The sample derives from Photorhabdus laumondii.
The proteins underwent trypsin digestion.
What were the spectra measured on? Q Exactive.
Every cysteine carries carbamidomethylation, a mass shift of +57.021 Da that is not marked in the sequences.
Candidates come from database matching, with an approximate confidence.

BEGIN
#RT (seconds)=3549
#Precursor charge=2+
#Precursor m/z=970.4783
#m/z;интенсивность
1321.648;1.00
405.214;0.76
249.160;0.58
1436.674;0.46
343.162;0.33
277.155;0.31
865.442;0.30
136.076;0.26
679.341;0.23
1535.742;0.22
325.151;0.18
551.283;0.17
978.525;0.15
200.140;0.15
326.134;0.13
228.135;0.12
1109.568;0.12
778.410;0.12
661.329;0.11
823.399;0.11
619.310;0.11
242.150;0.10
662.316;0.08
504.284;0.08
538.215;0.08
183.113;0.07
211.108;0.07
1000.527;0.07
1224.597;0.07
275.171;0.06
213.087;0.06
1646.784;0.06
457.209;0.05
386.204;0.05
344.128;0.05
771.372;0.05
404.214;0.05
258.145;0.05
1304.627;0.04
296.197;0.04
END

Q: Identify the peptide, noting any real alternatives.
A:
#1 YIQVDPDMLSVQFEQK: confident

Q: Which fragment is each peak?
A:
136.076: imm Y
200.140: int. QV-CO
213.087: int. DP
228.135: int. QV
242.150: int. IQ
249.160: a2
258.145: y2-NH3
275.171: y2
277.155: b2
343.162: int. QVD
344.128: int. PDM
386.204: y3-H2O
404.214: y3
405.214: b3
457.209: int. PDML
504.284: b4
551.283: y4
619.310: b5
661.329: y11++
662.316: y5-NH3
679.341: y5
778.410: y6
823.399: y14-H2O++
865.442: y7
978.525: y8
1109.568: y9
1224.597: y10
1304.627: y11-NH3
1321.648: y11
1436.674: y12
1535.742: y13
1646.784: y14-NH3

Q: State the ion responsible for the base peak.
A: The peak at m/z 1321.648 is y11: the last 11 residues (PDMLSVQFEQK), charge 1+.

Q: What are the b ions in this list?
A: b2, b3, b4 and b5.

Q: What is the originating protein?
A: Cell division topological specificity factor (minE, Q7N524), residues 53 to 68.

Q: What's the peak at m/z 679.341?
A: The ion y5 gives the peak at m/z 679.341; it corresponds to the last 5 residues (QFEQK), charge 1+.